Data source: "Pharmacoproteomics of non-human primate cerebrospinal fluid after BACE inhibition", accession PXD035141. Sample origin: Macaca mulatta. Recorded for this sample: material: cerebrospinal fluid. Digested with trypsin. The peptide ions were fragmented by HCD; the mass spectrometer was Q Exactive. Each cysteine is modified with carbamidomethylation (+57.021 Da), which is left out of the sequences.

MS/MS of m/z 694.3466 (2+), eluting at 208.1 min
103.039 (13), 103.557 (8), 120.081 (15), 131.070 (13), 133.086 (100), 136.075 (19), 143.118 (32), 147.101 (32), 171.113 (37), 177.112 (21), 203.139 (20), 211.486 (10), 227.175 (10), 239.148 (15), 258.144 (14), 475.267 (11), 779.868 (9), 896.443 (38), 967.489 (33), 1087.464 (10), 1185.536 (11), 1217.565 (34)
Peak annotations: 203.139 (y2 +LA), 896.443 (y8), 967.489 (y9 +A), 1217.565 (y11 +SY), 171.113 (b2 +VA), 258.144 (b3 +S), 1185.536 (b11), 143.118 (a2), 136.075 (immonium Y)
Putative peptide: VASYAAWIDSVLA + a sodium ion in place of a proton (+21.982 Da) (site open), toss-up